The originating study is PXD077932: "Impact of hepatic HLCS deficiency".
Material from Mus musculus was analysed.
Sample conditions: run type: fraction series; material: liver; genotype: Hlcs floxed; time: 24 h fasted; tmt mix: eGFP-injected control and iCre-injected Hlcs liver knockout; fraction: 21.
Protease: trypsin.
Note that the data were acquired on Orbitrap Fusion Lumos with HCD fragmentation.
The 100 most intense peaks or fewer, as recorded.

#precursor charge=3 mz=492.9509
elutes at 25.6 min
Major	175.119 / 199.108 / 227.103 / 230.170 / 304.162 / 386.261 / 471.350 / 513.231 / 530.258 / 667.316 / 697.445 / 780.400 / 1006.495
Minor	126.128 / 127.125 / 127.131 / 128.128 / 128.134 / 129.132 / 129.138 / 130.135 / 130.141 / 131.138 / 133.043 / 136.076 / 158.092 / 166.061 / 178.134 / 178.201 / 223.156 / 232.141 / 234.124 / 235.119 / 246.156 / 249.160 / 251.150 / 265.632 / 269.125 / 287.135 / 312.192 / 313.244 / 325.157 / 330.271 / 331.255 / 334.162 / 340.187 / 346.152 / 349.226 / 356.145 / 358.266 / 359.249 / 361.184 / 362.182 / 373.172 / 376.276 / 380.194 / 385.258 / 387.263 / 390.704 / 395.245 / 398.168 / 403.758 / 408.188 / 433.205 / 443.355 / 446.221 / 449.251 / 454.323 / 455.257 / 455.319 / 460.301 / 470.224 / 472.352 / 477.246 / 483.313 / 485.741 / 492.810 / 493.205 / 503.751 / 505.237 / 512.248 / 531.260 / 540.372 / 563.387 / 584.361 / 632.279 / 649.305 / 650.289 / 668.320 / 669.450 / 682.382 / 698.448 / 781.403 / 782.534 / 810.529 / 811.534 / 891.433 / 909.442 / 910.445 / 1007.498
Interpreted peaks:
reporter	126.128
reporter	127.125
reporter	127.131
reporter	128.128
reporter	128.134
reporter	129.132
reporter	129.138
reporter	130.135
reporter	130.141
reporter	131.138
y1-17	158.092
y1	175.119
PE-28 internal	199.108
IH-28 internal	223.156
PE internal	227.103
intact tag	230.170
HP internal	235.119
IH internal	251.150
y4(2+)	265.632
y2-17	287.135
y2	304.162
y5-18(2+)	325.157
y5(2+)	334.162
PEI internal	340.187
b4(2+)	349.226
PEE internal	356.145
EIH-18 internal	362.182
EIH internal	380.194
y6(2+)	390.704
y3	433.205
a2	443.355
y7-18(2+)	446.221
b2-17	454.323
y9(3+)	455.257
K(tmt)P internal	455.319
b2	471.350
b2 iso1	472.352
PEIH internal	477.246
HPEE internal	493.205
y8(2+)	503.751
y4-18	512.248
y4-17	513.231
y4	530.258
y4 iso1	531.260
K(tmt)PE internal	584.361
y5-18	649.305
y5-17	650.289
y5	667.316
y5 iso1	668.320
a4	669.450
y9(2+)	682.382
b4	697.445
b4 iso1	698.448
y6	780.400
y6 iso1	781.403
a5	782.534
b5	810.529
b5 iso1	811.534
y7-18	891.433
y7	909.442
y7 iso1	910.445
y8	1006.495
y8 iso1	1007.498
Possible peptides:
#1 IK(tmt)PEIHPEER (confidence 0.99)
Elemental formula: C63[13C]4H110N17[15N]O19 | Theoretical neutral mass: 1475.8299 Da | Precursor mass error: +0.6 ppm | Share of listed intensity explained: 74% | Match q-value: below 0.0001 | From protein: Cold shock domain-containing protein E1 (Csde1, Q91W50) | Order taken from the database: none